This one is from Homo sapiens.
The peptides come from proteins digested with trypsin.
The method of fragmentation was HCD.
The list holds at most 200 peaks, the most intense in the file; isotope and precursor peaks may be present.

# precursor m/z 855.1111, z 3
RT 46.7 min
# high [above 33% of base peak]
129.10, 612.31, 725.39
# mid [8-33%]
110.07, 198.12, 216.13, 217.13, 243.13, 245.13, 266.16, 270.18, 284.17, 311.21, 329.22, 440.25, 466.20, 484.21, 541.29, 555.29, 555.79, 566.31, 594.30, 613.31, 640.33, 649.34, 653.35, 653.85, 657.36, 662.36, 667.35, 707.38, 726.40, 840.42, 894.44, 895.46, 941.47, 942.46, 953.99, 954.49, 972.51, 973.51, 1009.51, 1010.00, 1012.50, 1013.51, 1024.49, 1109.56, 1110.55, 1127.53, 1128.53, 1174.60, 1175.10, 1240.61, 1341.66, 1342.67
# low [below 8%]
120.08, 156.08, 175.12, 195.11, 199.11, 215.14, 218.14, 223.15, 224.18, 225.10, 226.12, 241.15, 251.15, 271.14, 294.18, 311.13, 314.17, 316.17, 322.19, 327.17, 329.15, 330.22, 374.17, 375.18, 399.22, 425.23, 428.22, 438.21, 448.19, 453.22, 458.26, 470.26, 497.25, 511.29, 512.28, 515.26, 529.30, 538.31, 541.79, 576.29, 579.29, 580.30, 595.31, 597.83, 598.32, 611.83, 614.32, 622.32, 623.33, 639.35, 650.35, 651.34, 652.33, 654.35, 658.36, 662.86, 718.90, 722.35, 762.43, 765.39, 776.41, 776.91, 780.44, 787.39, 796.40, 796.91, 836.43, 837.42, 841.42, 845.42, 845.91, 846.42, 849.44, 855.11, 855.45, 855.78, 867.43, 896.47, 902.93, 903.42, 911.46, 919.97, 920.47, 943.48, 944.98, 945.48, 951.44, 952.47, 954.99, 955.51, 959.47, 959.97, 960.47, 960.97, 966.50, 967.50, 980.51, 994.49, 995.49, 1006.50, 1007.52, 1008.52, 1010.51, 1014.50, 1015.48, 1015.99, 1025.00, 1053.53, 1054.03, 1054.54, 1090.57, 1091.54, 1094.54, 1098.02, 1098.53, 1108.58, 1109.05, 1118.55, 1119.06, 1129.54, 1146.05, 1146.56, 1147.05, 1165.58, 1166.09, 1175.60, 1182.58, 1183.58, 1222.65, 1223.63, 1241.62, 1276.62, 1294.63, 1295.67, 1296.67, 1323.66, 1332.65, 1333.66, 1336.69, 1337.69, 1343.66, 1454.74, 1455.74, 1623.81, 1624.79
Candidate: SKLEAQPFAHLTIN(deam)ATDIPSGSHK
Match confidence: 99%
Close rivals: nothing close
Theoretical neutral mass: 2562.3078 Da
Matched intensity: 68%
Cleavages seen: 18 of 23
Protein: Tumor necrosis factor ligand superfamily member 11 (TNFSF11, O14788)
Protein's organism: Homo sapiens
Neutral mass: 2562.311 Da
Residues the ladder does not order: S1-K2, P7-A9, G21-S22, H23-K24
Fragment ions: H immonium = 110.07, F immonium = 120.08, y1-H2O = 129.10, b2-H2O = 198.12, b2-NH3 = 199.11, internal LT = 215.14, b2 = 216.13, internal PF-CO = 217.13, internal PF-CO 13C = 218.14, internal HL-CO = 223.15, internal SH = 225.10, internal QP = 226.12, internal LE = 243.13, internal PF = 245.13, internal HL = 251.15, y2-H2O = 266.16, y2 = 284.17, internal EAQ-H2O = 311.13, b3-H2O = 311.21, internal LEA = 314.17, internal PFA = 316.17, internal AHL = 322.19, internal EAQ = 329.15, b3 = 329.22, b3 13C = 330.22, y4 = 428.22, b4-H2O = 440.25, internal PFAH = 453.22, b4 = 458.26, internal PSGSH = 466.20, b5-H2O = 511.29, y5 = 515.26, b5 = 529.30, b10²⁺ = 555.29, b10²⁺ 13C = 555.79, internal PFAHL = 566.31, y6-H2O = 594.30, y6-H2O 13C = 595.31, b11²⁺ = 611.83, y6 = 612.31, y6 13C = 613.31, y6 13C2 = 614.32, b6-H2O = 639.35, b6-NH3 = 640.33, b12-H2O²⁺ = 653.35, b12-H2O²⁺ 13C = 653.85, b12-H2O²⁺ 13C2 = 654.35, b6 = 657.36, b6 13C = 658.36, b12²⁺ = 662.36, b12²⁺ 13C = 662.86, y7-H2O = 707.38, b13²⁺ = 718.90, y7 = 725.39, y7 13C = 726.40, b14²⁺ = 776.41, b14²⁺ 13C = 776.91, y15-H2O²⁺ = 787.39, y15²⁺ = 796.40, y15²⁺ 13C = 796.91, y8 = 840.42, y8 13C = 841.42, precursor-NH3³⁺ = 849.44, precursor³⁺ = 855.11, precursor³⁺ 13C = 855.45, precursor³⁺ 13C2 = 855.78, b17²⁺ = 919.97, b17²⁺ 13C = 920.47, y9 = 941.47, y9 13C = 942.46, y18-H2O²⁺ = 944.98, y18-H2O²⁺ 13C = 945.48, y18²⁺ = 953.99, y18²⁺ 13C = 954.49, y18²⁺ 13C2 = 954.99, b18-H2O²⁺ = 967.50, b9 = 972.51, b9 13C = 973.51, y10-H2O = 994.49, y10-H2O 13C = 995.49, y19-NH3²⁺ = 1009.51, y19-NH3²⁺ 13C = 1010.00, y19-NH3²⁺ 13C2 = 1010.51, y10 = 1012.50, y10 13C = 1013.51, y20²⁺ = 1053.53, y20²⁺ 13C = 1054.03, y20²⁺ 13C2 = 1054.54, y21-H2O²⁺ = 1109.05, y11 = 1127.53, y11 13C = 1128.53, y11 13C2 = 1129.54, y22²⁺ = 1174.60, y22²⁺ 13C = 1175.10, y22²⁺ 13C2 = 1175.60, b11 = 1222.65, y12 = 1240.61, y12 13C = 1241.62, y13 = 1341.66, y13 13C = 1342.67, y13 13C2 = 1343.66, y14 = 1454.74, y14 13C = 1455.74